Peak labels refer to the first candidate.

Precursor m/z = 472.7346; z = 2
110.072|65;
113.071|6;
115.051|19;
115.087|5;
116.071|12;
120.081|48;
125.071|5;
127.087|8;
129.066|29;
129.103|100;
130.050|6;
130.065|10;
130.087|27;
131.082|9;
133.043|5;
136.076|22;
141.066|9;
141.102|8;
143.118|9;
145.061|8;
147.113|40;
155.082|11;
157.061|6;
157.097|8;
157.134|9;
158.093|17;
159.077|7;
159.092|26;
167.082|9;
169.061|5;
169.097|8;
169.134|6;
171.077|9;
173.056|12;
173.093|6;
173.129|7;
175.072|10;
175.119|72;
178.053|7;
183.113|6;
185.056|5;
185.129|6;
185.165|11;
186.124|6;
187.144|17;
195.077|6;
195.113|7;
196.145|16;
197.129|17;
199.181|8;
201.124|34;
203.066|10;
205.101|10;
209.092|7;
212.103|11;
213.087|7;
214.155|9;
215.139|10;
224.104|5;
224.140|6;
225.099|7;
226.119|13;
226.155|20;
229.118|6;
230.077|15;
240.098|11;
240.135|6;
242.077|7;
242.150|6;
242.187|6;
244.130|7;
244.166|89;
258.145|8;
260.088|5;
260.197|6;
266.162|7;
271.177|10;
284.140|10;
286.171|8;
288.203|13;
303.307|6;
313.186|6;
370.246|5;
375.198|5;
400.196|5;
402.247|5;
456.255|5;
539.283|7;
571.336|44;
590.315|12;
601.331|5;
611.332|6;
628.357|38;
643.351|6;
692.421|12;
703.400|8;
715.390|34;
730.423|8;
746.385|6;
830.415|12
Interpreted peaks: y1 175.119, y2 288.203, y4 571.336, y4++ 286.171, y5 628.357, y6 715.390, y7 830.415, b2 115.051, b3 230.077, y1-NH3 158.093, y2-NH3 271.177, y5-NH3 611.332, int. GDS-H2O 242.077, int. GDS 260.088, immonium W 159.092
Likeliest peptide: GGDSGPWIR
Probability: 99%
Mods: none
Formula: C41H61N13O13
Matched intensity: 23%
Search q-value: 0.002
Observed mass: 943.455 Da

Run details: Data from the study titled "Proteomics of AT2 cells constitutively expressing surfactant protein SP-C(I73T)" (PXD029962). Species: Mus musculus. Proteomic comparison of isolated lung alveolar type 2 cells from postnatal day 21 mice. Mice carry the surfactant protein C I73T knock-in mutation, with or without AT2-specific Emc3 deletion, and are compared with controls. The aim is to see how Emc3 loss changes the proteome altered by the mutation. Conditions of this sample: strain: C57BL/6J; material: isolated lung alveolar type 2 cells; genotype: wild type (WT/CreERT). Digestion: trypsin. The measurements used Q Exactive HF as the mass spectrometer and HCD for fragmentation.